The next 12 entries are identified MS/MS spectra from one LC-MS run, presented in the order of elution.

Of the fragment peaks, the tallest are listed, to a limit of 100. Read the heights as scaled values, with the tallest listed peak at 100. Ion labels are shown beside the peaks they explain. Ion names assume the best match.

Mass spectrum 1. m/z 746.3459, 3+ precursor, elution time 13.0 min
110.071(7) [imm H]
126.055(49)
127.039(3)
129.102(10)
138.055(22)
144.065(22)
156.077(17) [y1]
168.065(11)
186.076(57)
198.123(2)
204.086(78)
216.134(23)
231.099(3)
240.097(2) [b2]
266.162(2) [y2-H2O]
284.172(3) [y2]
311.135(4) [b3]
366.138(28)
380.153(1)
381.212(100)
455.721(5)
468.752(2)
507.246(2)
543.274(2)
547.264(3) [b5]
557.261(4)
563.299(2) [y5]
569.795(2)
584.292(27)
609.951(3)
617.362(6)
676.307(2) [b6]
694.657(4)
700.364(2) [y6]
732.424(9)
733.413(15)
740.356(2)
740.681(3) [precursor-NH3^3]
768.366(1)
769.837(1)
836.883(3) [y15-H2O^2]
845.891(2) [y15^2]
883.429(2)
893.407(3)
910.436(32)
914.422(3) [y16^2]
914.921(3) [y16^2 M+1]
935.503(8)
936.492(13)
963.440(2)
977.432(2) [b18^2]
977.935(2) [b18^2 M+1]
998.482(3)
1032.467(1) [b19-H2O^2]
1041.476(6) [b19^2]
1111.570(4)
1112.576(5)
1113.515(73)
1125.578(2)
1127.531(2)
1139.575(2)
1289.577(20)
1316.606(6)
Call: [-17.0265]-QQAVHEATGHKDHDHAAHKH (fairly confident, 90%)
Theoretical neutral mass: 2236.0271 Da
Precursor error: -5.0 ppm
Share of listed intensity explained: 9%
Order not shown by the fragments: Q1-Q2, A7-D14, A16-H18

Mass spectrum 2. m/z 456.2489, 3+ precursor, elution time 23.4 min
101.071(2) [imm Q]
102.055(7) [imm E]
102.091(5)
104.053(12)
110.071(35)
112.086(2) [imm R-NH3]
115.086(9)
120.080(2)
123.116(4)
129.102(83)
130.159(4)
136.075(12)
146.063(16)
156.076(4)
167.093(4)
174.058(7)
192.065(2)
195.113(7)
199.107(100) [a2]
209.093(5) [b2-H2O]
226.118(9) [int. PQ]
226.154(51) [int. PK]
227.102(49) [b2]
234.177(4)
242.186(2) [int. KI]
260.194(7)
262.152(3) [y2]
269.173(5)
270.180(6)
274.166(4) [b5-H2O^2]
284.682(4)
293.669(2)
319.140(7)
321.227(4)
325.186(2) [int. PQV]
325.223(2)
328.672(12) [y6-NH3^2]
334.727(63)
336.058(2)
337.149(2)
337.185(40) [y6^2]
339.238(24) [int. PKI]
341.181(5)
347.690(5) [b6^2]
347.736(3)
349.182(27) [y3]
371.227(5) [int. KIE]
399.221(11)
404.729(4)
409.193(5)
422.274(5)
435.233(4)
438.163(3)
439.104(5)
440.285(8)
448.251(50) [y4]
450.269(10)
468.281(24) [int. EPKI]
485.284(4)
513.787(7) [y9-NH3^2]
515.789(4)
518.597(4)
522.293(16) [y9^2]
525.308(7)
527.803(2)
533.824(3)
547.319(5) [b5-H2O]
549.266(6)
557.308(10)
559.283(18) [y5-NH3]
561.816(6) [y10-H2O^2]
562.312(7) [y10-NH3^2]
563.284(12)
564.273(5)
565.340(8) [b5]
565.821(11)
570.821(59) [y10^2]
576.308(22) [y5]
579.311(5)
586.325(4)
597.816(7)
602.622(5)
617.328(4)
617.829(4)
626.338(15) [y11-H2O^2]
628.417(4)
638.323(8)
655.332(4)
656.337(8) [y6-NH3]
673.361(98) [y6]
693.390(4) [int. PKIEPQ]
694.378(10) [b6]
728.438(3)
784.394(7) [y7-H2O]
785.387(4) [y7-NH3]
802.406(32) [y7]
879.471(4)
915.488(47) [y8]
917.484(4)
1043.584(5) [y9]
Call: PEPKIEPQVSRS (confident, 99%)
Theoretical neutral mass: 1365.7252 Da
Precursor error: -0.3 ppm
Share of listed intensity explained: 61%
Protein match: ATP synthase-coupling factor 6, mitochondrial (LOC103507338, A0A1S3CXW6)
Order not shown by the fragments: P1-E2, R11-S12

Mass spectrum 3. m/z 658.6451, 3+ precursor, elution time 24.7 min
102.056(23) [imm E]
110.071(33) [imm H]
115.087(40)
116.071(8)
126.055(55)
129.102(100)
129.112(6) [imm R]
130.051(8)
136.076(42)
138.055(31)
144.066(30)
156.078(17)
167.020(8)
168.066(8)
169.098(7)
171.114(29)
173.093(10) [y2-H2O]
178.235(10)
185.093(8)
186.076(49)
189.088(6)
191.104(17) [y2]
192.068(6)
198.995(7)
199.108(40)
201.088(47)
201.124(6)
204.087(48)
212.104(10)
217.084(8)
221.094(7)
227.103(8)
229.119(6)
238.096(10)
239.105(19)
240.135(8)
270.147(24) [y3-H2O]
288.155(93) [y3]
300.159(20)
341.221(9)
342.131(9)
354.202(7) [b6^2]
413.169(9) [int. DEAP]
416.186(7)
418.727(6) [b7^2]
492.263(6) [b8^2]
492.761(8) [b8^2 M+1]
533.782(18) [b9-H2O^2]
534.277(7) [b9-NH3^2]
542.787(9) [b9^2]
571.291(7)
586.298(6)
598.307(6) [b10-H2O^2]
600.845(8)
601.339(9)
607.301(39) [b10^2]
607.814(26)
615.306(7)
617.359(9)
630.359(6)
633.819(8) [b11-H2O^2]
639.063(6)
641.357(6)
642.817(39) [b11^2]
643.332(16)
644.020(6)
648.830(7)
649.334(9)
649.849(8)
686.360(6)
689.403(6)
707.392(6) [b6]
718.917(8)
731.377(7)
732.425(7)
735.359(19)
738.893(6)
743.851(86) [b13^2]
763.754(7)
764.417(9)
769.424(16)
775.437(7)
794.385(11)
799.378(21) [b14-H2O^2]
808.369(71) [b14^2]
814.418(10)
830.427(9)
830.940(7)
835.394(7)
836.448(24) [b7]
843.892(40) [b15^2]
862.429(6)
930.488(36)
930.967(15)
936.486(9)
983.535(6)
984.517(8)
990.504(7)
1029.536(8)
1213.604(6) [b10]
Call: IVRNSHEFTEASDEAPTA (confident, 99%)
Theoretical neutral mass: 1972.9126 Da
Precursor error: +0.4 ppm
Share of listed intensity explained: 36%
Protein match: Allergen Cr-PI (LOC103514781, A0A1S4EI64)
Order not shown by the fragments: I1-H6, S12-D13, T17-A18

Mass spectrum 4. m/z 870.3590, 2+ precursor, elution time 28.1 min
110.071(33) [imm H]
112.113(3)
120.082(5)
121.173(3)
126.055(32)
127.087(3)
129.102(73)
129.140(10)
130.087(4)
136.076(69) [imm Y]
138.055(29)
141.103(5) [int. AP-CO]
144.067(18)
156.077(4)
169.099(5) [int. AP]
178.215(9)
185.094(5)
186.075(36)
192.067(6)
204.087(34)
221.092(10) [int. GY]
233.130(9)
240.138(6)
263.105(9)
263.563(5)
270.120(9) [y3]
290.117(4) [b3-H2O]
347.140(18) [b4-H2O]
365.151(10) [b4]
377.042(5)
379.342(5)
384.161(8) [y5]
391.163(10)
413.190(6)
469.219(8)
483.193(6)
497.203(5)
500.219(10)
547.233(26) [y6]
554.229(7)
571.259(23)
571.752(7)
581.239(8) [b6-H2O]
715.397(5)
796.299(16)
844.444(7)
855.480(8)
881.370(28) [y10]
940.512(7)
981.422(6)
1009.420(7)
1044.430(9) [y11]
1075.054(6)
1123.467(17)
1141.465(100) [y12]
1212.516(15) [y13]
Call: SGYGYAPYGGGYYGGHGG (fairly confident, 90%)
Theoretical neutral mass: 1738.7012 Da
Precursor error: +1.3 ppm
Share of listed intensity explained: 43%
Protein match: Cuticle protein 12.5-like isoform X1 (LOC103514025, A0A1S3D9B9)
Order not shown by the fragments: S1-G4, G9-Y12, H16-G18

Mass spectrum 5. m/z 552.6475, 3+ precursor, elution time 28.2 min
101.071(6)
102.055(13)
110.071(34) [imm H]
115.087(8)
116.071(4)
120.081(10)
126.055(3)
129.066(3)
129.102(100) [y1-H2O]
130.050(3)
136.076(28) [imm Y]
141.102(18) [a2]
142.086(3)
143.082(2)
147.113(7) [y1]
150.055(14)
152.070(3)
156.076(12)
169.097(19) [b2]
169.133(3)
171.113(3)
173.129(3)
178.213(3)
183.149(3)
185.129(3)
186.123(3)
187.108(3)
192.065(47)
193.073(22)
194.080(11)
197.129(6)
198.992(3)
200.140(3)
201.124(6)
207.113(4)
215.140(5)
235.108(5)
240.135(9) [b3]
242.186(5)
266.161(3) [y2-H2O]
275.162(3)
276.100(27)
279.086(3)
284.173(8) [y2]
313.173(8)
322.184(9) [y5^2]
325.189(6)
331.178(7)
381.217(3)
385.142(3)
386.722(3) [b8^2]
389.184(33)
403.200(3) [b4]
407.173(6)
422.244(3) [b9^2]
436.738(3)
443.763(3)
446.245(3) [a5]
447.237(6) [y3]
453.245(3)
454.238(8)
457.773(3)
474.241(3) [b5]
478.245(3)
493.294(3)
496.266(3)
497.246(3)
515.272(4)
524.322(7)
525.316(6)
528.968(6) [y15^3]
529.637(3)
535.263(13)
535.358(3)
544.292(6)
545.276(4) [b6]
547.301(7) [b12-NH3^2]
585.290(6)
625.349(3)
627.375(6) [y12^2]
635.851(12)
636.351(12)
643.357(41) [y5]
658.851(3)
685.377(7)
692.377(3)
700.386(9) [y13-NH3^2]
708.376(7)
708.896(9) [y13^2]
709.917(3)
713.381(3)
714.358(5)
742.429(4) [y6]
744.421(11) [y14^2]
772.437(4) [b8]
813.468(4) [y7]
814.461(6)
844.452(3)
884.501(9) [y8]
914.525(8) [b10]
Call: APAYAAKVAAVPVYHK (confident, 99%)
Theoretical neutral mass: 1654.9195 Da
Precursor error: +0.7 ppm
Share of listed intensity explained: 45%
Protein match: Cuticle protein 7-like (LOC103519424, A0A1S3DIR9)
Order not shown by the fragments: K7-V8, P12-V13

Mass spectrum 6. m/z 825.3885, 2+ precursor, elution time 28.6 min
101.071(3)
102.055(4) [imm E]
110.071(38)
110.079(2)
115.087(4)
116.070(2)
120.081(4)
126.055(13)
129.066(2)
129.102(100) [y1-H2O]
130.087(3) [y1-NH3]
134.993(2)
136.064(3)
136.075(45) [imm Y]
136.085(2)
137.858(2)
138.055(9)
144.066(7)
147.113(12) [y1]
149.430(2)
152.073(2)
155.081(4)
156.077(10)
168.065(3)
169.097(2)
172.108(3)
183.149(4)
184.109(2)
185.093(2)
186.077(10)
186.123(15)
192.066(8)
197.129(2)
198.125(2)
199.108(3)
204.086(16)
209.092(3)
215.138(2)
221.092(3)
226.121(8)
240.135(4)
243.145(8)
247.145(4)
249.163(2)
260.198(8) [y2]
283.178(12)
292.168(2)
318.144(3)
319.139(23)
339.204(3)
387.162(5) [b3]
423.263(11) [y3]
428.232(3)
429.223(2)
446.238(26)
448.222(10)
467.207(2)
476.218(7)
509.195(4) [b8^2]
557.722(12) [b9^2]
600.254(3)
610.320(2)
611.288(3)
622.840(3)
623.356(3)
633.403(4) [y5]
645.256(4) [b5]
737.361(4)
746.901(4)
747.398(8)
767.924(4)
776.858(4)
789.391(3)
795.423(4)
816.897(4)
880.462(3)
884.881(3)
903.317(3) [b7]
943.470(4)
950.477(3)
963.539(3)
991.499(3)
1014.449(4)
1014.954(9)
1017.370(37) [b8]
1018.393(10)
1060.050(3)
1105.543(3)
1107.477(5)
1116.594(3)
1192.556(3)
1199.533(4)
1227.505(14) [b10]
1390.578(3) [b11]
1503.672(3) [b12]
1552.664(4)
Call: RDDEEEENPIYLK (confident, 99%)
Theoretical neutral mass: 1648.7580 Da
Precursor error: +2.7 ppm
Share of listed intensity explained: 39%
Protein match: Troponin T isoform X4 (LOC103514096, A0A3Q0J8A6)
Order not shown by the fragments: R1-D3

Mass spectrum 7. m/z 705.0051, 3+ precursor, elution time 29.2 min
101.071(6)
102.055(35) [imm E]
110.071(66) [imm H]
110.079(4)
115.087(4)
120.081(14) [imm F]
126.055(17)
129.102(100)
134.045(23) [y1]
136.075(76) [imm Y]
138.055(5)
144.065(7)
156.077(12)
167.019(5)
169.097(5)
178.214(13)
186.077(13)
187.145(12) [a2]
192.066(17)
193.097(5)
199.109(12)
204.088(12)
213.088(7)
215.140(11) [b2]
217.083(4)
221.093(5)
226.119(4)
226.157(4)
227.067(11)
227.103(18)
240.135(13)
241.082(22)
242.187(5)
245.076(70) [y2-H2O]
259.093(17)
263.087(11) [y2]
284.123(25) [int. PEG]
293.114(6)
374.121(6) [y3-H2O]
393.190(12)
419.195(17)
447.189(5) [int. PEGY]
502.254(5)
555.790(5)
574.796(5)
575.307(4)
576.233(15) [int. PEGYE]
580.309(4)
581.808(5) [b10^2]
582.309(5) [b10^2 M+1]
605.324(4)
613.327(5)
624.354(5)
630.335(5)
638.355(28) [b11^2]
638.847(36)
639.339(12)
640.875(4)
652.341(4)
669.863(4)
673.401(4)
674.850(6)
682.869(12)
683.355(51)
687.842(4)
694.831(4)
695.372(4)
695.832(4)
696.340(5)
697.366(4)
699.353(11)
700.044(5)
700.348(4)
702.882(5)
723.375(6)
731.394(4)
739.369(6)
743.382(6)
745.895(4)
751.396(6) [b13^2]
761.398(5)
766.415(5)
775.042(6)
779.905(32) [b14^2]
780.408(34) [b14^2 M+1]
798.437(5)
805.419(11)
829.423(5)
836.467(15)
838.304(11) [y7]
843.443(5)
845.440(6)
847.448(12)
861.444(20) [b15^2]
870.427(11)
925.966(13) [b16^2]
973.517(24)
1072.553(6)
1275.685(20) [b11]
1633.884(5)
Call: TLFHNKHVNALPEGYEED (fairly confident, 90%)
Theoretical neutral mass: 2111.9912 Da
Precursor error: +1.1 ppm
Share of listed intensity explained: 42%
Protein match: Cytochrome c oxidase subunit 6A1, mitochondrial-like isoform X1 (LOC103509941, A0A1S4ECA7)
Order not shown by the fragments: T1-L2, F3-A10, P12-E13

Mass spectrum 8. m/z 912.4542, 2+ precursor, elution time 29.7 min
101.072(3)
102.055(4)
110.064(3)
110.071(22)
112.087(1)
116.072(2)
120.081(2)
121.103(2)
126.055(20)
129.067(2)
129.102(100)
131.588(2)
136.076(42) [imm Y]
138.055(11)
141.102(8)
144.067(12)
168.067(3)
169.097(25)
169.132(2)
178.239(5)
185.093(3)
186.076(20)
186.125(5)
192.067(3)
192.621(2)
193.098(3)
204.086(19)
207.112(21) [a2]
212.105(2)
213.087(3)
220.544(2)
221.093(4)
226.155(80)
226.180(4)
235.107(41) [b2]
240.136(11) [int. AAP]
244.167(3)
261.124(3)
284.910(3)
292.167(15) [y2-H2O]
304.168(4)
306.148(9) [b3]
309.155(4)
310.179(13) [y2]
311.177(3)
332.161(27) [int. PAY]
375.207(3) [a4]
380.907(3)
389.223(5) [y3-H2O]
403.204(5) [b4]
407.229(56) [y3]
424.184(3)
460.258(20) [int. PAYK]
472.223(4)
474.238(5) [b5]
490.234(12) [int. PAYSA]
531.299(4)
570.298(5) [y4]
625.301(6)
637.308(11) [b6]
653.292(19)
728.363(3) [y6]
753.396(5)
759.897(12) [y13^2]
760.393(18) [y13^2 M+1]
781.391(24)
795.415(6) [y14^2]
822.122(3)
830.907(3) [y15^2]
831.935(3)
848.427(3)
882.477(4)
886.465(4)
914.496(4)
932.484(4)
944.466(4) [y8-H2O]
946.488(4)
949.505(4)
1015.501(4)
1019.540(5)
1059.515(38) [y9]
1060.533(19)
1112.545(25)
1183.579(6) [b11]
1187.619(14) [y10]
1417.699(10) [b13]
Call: YAAPAYKPAYSAYPKY (confident, 99%)
Theoretical neutral mass: 1822.8930 Da
Precursor error: +0.5 ppm
Share of listed intensity explained: 43%
Protein match: Cuticle protein 7-like (LOC103507855, A0A1S3CYX2)
Order not shown by the fragments: P8-Y10, K15-Y16

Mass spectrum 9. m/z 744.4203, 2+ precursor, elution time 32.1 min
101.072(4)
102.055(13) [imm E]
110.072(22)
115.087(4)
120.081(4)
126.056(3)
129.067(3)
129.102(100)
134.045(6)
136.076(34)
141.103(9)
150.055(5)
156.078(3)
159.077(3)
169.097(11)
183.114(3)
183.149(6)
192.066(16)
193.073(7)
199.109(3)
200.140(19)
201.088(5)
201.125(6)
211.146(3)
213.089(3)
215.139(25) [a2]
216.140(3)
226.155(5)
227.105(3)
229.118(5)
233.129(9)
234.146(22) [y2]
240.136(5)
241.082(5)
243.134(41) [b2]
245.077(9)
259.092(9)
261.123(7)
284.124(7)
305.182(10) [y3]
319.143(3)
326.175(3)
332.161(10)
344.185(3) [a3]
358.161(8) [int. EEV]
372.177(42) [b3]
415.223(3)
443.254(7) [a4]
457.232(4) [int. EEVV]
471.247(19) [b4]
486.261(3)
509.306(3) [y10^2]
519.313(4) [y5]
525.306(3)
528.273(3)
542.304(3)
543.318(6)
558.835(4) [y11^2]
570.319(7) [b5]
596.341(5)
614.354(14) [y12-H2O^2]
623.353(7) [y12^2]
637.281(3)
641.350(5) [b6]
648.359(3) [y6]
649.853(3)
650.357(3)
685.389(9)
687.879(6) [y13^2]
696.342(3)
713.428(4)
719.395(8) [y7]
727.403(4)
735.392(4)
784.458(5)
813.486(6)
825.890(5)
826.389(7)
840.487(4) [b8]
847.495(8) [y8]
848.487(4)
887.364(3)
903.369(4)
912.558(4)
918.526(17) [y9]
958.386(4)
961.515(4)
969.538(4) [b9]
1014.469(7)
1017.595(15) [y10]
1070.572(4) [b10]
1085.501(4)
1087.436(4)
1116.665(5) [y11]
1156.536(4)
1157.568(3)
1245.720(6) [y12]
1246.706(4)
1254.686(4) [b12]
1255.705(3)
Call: IEEVVAKAETLAKS (confident, 99%)
Theoretical neutral mass: 1486.8243 Da
Precursor error: +1.2 ppm
Share of listed intensity explained: 39%
Protein match: ATP synthase subunit beta (LOC103512041, A0A3Q0J398)
Order not shown by the fragments: K13-S14

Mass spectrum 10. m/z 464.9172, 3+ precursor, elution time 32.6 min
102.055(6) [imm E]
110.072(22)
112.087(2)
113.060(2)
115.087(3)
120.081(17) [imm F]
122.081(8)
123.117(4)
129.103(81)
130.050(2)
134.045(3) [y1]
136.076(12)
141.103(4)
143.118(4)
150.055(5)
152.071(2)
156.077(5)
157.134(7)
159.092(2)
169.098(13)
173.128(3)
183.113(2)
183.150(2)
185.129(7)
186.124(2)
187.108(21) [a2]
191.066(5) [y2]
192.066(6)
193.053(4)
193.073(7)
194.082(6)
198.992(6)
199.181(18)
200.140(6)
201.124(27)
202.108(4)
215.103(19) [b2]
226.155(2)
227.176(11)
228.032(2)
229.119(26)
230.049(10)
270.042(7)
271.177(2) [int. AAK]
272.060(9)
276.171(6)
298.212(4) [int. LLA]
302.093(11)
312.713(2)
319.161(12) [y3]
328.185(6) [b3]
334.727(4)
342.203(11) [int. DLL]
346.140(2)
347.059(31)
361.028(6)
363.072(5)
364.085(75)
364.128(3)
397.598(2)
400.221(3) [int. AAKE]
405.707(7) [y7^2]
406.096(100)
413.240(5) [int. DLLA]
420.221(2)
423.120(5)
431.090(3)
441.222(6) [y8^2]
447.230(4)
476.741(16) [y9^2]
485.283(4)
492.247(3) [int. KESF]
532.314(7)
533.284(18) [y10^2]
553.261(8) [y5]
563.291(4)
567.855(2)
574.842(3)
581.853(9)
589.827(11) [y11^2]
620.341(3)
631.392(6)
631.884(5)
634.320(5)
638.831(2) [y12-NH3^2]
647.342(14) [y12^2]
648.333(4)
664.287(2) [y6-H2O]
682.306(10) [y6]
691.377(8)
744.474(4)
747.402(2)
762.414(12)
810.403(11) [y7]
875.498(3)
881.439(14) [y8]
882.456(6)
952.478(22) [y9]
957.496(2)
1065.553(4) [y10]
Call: VDLLAAKESFKGD (confident, 99%)
Theoretical neutral mass: 1391.7296 Da
Precursor error: +0.1 ppm
Share of listed intensity explained: 27%
Protein match: Myosin heavy chain, muscle-like (LOC103512418, A0A3Q0IZQ4)
Order not shown by the fragments: S9-F10

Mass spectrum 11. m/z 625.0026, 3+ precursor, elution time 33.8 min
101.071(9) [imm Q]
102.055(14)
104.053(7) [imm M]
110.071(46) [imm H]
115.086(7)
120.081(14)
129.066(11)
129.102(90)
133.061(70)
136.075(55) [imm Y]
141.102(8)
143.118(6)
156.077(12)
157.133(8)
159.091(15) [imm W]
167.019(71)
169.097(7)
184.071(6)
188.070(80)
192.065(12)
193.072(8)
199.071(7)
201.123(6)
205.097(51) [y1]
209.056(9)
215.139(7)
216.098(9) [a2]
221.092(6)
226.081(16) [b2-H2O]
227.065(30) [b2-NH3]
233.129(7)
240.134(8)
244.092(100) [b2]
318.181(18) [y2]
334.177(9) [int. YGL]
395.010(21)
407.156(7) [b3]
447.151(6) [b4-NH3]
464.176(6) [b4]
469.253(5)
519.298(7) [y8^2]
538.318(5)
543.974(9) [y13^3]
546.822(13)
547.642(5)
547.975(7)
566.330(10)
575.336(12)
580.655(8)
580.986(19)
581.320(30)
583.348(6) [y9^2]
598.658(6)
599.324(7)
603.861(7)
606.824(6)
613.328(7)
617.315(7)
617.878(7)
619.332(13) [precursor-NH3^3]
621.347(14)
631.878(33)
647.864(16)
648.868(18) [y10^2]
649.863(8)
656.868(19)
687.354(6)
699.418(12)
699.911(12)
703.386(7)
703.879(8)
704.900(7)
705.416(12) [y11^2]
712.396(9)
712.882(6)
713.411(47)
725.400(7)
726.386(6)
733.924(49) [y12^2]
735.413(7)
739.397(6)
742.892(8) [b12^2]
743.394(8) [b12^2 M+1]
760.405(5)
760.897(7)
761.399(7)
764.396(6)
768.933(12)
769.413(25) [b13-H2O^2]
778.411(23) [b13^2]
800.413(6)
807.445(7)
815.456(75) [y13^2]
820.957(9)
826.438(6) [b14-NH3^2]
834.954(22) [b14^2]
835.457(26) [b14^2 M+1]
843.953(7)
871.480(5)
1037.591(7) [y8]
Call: DQYGLMKHRLNKAIW (confident, 99%)
Theoretical neutral mass: 1871.9829 Da
Precursor error: +1.7 ppm
Share of listed intensity explained: 42%
Order not shown by the fragments: D1-Q2, H8-K12

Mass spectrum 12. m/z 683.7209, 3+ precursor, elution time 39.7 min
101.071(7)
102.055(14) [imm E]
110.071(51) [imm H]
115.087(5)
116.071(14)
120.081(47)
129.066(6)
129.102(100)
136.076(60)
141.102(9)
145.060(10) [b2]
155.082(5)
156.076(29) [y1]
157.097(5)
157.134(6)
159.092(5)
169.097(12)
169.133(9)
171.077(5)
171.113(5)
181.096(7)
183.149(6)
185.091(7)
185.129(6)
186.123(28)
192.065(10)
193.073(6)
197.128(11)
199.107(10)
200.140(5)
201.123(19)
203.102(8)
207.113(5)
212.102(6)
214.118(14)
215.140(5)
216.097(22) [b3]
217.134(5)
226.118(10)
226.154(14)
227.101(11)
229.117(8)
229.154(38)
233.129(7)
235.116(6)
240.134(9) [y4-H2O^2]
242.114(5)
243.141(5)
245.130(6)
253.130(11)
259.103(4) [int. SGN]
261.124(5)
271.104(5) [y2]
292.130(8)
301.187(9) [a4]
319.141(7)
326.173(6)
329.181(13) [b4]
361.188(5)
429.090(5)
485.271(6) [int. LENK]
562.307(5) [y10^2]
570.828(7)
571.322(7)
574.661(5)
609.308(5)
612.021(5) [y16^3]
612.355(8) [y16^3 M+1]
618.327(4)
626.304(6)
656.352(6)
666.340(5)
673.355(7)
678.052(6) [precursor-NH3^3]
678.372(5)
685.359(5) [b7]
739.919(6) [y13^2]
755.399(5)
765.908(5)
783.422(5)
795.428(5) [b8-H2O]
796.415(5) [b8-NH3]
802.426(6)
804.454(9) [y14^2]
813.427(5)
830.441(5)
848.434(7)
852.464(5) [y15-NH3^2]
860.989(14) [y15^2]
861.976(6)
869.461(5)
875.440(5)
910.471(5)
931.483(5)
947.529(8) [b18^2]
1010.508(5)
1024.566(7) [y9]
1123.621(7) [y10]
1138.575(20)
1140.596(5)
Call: SGAILENKIVSGNLRILDH (confident, 99%)
Theoretical neutral mass: 2048.1378 Da
Precursor error: +1.5 ppm
Share of listed intensity explained: 26%
Protein match: UTP--glucose-1-phosphate uridylyltransferase (LOC103507659, A0A1S3CYD5)
Order not shown by the fragments: S1-G2, K8-I9, S11-L17

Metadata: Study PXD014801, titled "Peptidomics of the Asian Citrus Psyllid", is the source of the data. Derived from Diaphorina citri. Digestion protocol: none (no protease). Acquired on Orbitrap Fusion Lumos.